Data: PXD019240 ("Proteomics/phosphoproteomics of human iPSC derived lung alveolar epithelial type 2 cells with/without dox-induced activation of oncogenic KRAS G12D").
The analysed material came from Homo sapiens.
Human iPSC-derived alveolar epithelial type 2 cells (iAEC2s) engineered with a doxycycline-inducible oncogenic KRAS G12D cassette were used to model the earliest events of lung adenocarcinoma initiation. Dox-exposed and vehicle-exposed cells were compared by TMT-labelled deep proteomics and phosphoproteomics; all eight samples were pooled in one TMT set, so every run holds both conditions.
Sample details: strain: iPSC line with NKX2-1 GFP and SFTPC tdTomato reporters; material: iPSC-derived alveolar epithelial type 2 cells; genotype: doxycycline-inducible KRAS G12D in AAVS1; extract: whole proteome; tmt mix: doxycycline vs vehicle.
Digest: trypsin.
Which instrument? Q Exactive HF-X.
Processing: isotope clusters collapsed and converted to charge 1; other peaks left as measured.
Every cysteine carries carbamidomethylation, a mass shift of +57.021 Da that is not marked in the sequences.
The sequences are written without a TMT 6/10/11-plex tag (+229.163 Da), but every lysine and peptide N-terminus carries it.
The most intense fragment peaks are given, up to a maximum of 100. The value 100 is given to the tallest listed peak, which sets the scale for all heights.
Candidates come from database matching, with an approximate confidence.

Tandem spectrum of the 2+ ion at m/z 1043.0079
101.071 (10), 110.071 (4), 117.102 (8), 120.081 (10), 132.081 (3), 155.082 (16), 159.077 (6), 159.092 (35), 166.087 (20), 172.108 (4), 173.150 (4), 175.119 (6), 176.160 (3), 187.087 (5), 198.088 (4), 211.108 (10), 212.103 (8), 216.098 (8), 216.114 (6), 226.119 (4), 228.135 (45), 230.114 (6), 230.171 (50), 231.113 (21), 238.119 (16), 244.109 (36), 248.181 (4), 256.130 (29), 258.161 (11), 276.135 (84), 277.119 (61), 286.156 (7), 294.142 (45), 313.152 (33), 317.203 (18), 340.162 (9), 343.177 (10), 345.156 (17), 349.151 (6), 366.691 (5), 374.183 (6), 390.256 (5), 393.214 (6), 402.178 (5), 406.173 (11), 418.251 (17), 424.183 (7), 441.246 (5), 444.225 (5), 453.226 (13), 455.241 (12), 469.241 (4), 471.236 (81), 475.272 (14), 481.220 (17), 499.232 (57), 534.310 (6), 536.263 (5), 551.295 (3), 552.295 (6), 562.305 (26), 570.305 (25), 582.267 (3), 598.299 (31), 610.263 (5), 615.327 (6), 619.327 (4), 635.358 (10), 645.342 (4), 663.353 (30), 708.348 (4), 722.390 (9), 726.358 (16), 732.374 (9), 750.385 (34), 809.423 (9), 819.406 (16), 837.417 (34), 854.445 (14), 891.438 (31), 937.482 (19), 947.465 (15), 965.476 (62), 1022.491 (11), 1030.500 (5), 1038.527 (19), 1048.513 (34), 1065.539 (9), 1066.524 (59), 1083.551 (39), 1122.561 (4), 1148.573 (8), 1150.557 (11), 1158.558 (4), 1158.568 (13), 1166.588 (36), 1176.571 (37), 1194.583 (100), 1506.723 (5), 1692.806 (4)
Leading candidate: STGSTSSQTQPGTGWVQF
Probability correct: 0.99
Mods: only the fixed ones; Molecular formula: C87[13C]4H138N23[15N]O32; Calculated monoisotopic mass: 2084.0014 Da; Matched intensity: 80%; Bond coverage: 14 of 17; Protein match: Adaptin ear-binding coat-associated protein 2 (NECAP2, Q9NVZ3); Position in protein: 246-263; Observed mass: 2084.001 Da; Order taken from the database: P11-G14
Annotation:
ion	m/z
imm. Q	101.071
imm. F	120.081
int PG	155.082
int TG	159.077
imm. W	159.092
y1	166.087
int SQ-H2O	198.088
int QT-H2O	212.103
int SQ	216.098
int GW-CO	216.114
int QP	226.119
int VQ	228.135
int QT	230.114
cleaved tag	230.171
int PGT-H2O	238.119
int GW	244.109
int PGT	256.130
int WV-CO	258.161
y2-H2O	276.135
y2-NH3	277.119
int WV	286.156
y2	294.142
int PGTG	313.152
b1	317.203
int GWV	343.177
int TGW	345.156
a2	390.256
y3	393.214
int GTGW	402.178
b2	418.251
int TGWV	444.225
int GWVQ	471.236
b3	475.272
int PGTGW	499.232
a4	534.310
b4	562.305
int PGTGWV	598.299
a5	635.358
b5-H2O	645.342
b5	663.353
a6	722.390
b6-H2O	732.374
b6	750.385
a7	809.423
b7-H2O	819.406
b7	837.417
y8	891.438
a8	937.482
b8-H2O	947.465
b8	965.476
a9	1038.527
b9-H2O	1048.513
b9	1066.524
a10	1166.588
b10-H2O	1176.571
b10	1194.583
b14	1506.723
b15	1692.806